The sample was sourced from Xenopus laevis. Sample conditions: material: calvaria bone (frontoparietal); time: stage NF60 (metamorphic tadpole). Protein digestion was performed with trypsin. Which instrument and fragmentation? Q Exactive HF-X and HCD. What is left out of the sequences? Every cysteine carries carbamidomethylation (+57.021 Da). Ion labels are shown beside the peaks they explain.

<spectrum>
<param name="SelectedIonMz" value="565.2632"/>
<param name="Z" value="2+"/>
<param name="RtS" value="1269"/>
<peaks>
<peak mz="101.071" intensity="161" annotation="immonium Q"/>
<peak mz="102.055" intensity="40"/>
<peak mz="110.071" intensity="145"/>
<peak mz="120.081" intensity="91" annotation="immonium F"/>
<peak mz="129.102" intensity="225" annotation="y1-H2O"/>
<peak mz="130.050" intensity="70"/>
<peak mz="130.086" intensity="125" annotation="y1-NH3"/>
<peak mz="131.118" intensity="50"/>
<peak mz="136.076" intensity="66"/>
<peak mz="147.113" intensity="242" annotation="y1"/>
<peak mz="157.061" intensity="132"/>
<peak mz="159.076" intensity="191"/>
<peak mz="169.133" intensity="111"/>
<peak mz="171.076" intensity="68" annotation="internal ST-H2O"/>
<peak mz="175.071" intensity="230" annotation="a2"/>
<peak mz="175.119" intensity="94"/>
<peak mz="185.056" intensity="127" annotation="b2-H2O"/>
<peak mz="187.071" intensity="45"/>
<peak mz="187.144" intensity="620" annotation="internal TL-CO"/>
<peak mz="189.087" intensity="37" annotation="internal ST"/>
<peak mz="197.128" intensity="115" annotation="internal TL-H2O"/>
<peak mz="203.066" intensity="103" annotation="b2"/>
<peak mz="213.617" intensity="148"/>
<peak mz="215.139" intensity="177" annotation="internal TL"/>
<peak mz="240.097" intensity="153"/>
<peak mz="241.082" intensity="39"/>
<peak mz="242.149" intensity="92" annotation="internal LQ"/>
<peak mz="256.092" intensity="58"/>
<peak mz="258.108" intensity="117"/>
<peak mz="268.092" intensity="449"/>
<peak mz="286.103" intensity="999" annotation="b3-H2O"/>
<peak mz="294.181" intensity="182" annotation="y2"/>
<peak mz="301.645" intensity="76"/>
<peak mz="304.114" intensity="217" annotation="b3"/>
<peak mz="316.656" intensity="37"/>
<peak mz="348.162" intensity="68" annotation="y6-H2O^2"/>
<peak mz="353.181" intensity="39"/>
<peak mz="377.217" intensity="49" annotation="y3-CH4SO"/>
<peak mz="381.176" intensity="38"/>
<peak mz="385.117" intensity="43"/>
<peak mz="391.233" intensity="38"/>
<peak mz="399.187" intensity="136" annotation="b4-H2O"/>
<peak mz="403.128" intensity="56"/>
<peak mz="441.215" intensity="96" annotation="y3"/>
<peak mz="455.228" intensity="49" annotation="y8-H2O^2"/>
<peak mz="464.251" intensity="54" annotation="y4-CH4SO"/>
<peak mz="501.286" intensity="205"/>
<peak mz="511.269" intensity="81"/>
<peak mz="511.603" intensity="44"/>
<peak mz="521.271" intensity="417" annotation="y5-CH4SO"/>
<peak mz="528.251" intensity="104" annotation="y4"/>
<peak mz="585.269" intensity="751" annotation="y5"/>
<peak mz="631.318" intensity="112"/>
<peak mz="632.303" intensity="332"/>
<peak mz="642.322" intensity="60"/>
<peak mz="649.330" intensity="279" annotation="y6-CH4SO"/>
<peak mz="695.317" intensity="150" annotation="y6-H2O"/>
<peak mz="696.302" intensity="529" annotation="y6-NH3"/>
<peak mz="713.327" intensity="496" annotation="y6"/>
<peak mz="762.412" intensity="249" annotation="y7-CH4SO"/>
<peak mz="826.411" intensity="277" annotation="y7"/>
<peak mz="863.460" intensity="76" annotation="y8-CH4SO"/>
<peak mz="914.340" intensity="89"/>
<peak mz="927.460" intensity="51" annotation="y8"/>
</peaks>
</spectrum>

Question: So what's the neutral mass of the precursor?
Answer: Mass (neutral) 1128.512 Da, computed as (m/z − 1.00728) × 2.

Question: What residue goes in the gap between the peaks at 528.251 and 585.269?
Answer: With a residue mass of 57.021, glycine (G) matches the gap of 57.018.

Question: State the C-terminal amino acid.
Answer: The residue is lysine (K).

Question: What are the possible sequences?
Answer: DSTLQGSM[Oxidation]FK
Certainty: 99%

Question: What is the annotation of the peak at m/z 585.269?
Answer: The peak at m/z 585.269 comes from y5, that is, the last 5 residues (GSMFK), charge 1+.

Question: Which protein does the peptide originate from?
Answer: Uncharacterized protein (XELAEV_18005805mg, A0A974I303), residues 379 to 388; number of other genes with the same peptide: 1.

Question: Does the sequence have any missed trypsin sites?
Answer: None were missed.

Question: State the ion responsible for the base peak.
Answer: m/z 286.103 is labelled b3-H2O, which refers to the first 3 residues (DST), charge 1+ after loss of water.